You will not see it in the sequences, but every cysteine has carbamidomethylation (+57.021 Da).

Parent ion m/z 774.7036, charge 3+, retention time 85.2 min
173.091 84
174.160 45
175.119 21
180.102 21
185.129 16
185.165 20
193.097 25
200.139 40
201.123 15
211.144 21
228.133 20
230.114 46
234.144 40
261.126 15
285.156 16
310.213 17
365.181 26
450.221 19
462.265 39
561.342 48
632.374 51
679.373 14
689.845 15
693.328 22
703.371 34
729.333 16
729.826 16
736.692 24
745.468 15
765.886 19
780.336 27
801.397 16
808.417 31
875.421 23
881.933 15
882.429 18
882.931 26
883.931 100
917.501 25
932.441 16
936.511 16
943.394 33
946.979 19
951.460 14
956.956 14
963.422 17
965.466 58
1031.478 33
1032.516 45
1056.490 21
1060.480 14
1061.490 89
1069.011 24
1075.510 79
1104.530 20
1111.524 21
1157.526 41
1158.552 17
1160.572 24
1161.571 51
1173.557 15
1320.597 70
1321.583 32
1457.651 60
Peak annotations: 234.144 y2 +SK, 450.221 y4 +TD, 780.336 y7 +SQD, 943.394 y8 +Y, 1056.490 y9 +L, 1157.526 y10 +T, 1320.597 y11 +Y, 1457.651 y12 +H, 729.333 y12^2, 883.931 y15^2 +PLV, 965.466 y16^2 +Y, 1075.510 y18^2 +GY, 173.091 b2 +TA, 230.114 b3 +G, 875.421 y15-NH3^2, 956.956 y16-NH3^2, 310.213 internal PLV
Peptide candidates:
1. TAGYYPLVHYTLYSQDTDSK - 99%
Calculated monoisotopic mass: 2321.0852 Da; Mass error: +1.6 ppm; Measured neutral mass: 2321.089 Da; Order taken from the database: T1-A2, P6-V8, S14-D16, T17-D18, S19-K20
Likely co-fragmented peptide: VIDRFDEGEVEDGDLAVSSIR, 3+, precursor 774.38. Ions: 175.119 y1, 462.265 y4, 632.374 y6, 917.501 y9, 932.441 b8, 1061.490 b9, 1161.571 y11

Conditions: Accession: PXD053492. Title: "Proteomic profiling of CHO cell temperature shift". The sample was taken from Cricetulus griseus. Recorded for this sample: strain: CHO-K1 (monoclonal antibody producing); material: cells; medium: SFM-II; treatment: temperature shift to 31 °C. Proteolysis: trypsin. Fragmentation was carried out by HCD, with Orbitrap Eclipse as the instrument.